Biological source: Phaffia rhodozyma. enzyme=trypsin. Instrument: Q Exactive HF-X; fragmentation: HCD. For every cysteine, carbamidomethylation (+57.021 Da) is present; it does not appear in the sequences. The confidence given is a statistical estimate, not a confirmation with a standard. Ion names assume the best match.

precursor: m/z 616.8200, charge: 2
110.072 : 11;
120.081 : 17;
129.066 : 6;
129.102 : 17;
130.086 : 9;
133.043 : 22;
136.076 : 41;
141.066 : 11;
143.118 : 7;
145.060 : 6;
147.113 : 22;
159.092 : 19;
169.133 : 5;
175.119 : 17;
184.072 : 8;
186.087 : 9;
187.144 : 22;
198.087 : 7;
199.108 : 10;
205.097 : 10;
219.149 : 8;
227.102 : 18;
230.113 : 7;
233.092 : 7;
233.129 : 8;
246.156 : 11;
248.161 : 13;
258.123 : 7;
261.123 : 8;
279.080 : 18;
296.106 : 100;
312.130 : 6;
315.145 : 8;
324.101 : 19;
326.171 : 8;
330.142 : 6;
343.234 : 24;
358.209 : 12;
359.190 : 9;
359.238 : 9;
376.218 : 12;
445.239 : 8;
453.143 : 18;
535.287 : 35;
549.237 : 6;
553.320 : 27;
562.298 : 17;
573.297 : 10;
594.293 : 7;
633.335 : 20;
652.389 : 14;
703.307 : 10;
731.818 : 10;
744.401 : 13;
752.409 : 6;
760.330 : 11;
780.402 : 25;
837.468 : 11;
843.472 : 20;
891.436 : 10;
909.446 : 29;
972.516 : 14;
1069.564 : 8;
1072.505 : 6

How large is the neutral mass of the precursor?
The neutral mass is 1231.625 Da, from (m/z − 1.00728) × 2.

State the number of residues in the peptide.
10 amino acid residues.

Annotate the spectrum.
y1 (147.113), y3 (343.234), y6 (744.401), y7 (843.472), y8 (972.516), y9 (1069.564), y9 2+ (535.287), b2 (261.123), y1-H2O (129.102), y1-NH3 (130.086), a2 (233.129), internal-PEV (326.171), imm. Y (136.076), imm. W (159.092)

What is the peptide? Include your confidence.
YPEVNTWPVK
Match confidence: 99%
Probable second peptide in the scan: CYEFAWQTK, 2+, precursor 616.77. Ions: y2 (248.161), b2 (324.101), y3 (376.218), b3 (453.143), y4 (562.298), y5 (633.335), y6 (780.402), y7 (909.446), y8 (1072.505)